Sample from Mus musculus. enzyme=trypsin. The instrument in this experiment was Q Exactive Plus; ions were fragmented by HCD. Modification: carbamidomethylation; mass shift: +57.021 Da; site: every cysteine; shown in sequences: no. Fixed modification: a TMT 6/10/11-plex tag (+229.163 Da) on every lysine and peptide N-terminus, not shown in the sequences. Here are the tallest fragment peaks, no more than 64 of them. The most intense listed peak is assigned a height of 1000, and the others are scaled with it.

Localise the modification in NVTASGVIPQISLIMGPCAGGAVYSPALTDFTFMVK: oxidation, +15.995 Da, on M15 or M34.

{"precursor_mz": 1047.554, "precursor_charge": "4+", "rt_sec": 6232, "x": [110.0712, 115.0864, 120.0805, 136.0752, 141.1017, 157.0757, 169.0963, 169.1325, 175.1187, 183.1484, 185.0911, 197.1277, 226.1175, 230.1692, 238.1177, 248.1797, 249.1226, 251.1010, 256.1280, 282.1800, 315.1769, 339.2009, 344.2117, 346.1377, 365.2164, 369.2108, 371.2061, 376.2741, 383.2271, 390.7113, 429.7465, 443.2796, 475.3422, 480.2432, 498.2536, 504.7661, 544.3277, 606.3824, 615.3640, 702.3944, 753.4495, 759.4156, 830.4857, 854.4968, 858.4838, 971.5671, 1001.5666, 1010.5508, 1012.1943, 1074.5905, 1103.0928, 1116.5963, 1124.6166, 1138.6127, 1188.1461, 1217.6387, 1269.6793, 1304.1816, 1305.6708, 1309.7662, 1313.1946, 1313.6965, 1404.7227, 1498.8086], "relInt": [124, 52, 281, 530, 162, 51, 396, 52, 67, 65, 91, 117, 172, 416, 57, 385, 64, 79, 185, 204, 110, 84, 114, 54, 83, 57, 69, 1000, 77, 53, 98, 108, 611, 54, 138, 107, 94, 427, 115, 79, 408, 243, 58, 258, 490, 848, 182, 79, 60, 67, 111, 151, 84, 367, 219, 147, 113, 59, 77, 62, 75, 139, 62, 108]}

A modification at M15 accounts for y3 at 606.3824, y4 at 753.4495 and y5 at 854.4968, whereas one at M34 does not. The site of modification is M15; the peptide is NVTASGVIPQISLIM[Oxidation]GPCAGGAVYSPALTDFTFMVK.

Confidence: 99%
Peaks accounted for: Imm-F = 120.0805 | Imm-Y = 136.0752 | internal-PA-CO = 141.1017 | internal-PA = 169.0963 | internal-SP = 185.0911 | internal-PQ = 226.1175 | whole tag = 230.1692 | internal-SPA-H2O = 238.1177 | internal-FT = 249.1226 | internal-YS = 251.1010 | internal-SPA = 256.1280 | internal-PAL = 282.1800 | internal-IPQ = 339.2009 | b1 = 344.2117 | internal-SPAL = 369.2108 | y1 = 376.2741 | internal-PALT = 383.2271 | b2 = 443.2796 | y2 = 475.3422 | internal-PALTD = 498.2536 | b3 = 544.3277 | y3 = 606.3824 | b4 = 615.3640 | b5 = 702.3944 | y4 = 753.4495 | b6 = 759.4156 | a7 = 830.4857 | y5 = 854.4968 | b7 = 858.4838 | b8 = 971.5671 | y6 = 1001.5666 | y7 = 1116.5963 | y8 = 1217.6387 | b11 = 1309.7662 | y9-NH3 = 1313.6965 | y11 = 1498.8086